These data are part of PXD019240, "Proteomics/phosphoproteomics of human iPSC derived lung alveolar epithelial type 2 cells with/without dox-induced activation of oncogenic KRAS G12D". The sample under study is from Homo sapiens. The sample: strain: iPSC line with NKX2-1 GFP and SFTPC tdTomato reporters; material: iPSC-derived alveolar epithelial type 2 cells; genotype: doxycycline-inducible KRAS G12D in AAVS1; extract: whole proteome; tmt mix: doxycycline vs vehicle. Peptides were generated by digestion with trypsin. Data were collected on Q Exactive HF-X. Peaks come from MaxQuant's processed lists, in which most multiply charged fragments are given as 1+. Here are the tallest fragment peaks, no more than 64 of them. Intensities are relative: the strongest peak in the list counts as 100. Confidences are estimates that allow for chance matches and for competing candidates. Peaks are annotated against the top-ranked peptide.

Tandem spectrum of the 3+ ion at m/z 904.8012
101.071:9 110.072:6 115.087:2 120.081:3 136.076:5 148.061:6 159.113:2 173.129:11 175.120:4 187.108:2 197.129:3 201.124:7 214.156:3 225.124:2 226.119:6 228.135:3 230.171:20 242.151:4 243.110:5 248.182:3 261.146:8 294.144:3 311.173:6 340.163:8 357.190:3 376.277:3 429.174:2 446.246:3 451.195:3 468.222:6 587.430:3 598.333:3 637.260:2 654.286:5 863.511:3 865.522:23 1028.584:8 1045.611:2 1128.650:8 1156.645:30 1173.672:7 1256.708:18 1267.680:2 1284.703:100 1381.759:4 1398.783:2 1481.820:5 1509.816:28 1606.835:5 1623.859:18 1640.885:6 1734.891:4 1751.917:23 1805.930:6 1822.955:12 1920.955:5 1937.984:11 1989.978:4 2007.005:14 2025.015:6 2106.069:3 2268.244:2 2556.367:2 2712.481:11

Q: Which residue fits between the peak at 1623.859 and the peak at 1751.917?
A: That is a gap of 128.058, so it matches glutamine (Q) (residue mass 128.059).

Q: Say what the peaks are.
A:
148.061 y1 +E
261.146 y2 +L
587.430 b1 +(tmt)-K(tmt)
865.522 b3 +YD
1028.584 b4 +Y
1156.645 b5 +Q
1284.703 b6 +Q
1381.759 b7 +P
1509.816 b8 +Q
1623.859 b9 +N
1751.917 b10 +Q
1822.955 b11 +A
1937.984 b12 +D
2025.015 b13 +S
1267.680 b6-NH3
1606.835 b9-NH3
1734.891 b10-NH3
1805.930 b11-NH3
1920.955 b12-NH3
2007.005 b13-H2O
2106.069 b14-H2O
1128.650 a5
1256.708 a6
1481.820 a8
159.113 SV-CO internal
173.129 LS-CO internal
187.108 SV internal
201.124 LS internal
214.156 QL-CO internal
226.119 QP internal
228.135 VQ internal
242.151 QL internal
243.110 QN internal
340.163 PQN internal
429.174 NQAD internal
468.222 QPQN internal
654.286 PQNQAD internal
101.071 imm. Q
136.076 imm. Y
230.171 tag ion

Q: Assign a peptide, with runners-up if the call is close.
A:
  (tmt)-K(tmt)YDYQQPQNQADSVQLSLE: firm

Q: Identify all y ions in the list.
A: y1 and y2.